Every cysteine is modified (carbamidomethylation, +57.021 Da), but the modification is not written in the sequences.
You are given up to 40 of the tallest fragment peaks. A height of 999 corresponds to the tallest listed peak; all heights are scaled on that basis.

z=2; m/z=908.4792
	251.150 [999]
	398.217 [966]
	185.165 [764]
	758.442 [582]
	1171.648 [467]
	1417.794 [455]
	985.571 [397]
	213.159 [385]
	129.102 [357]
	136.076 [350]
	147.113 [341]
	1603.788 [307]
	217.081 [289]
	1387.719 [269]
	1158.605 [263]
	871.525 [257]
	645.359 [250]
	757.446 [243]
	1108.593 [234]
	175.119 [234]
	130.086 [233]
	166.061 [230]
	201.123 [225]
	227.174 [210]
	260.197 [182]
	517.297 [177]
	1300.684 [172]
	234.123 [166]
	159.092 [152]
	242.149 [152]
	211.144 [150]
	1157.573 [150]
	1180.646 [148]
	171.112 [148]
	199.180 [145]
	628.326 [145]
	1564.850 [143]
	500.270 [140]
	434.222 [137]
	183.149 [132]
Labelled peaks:
- y1, 147.113
- y2, 260.197
- y4, 517.297
- y5, 645.359
- y6, 758.442
- y7, 871.525
- y8, 985.571
- y9, 1171.648
- y10, 1300.684
- y11, 1387.719
- y13, 1603.788
- b2, 213.159
- y1-H2O, 129.102
- y1-NH3, 130.086
- y4-NH3, 500.270
- y5-NH3, 628.326
- a2, 185.165
- int LL-CO, 199.180
- int SE, 217.081
- int LL, 227.174
- int LQ, 242.149
- imm(W), 159.092
Candidate sequences:
1) LVSESEWNLLQQELK, probability 0.99
Modified residues: none; Molecular formula: C81H130N20O27; Calculated monoisotopic mass: 1814.9414 Da; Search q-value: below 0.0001; Protein: Rab GTPase-binding effector protein 1 isoform 1 (rabep1, A0AB13A9T3); Position in protein: 497-511; Organism: Danio rerio; Precursor neutral mass: 1814.944 Da
Probable co-eluting peptide: IHFPLVTYSPIISAEK, charge 2, m/z 908.01; its peaks: b2 251.150, b3 398.217, y4 434.222, y7 757.446, y10 1108.593, y13 1417.794

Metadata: Species: Danio rerio. The sample: material: whole brain homogenate. The sample was digested using trypsin. Measurements were performed with Q Exactive as the instrument.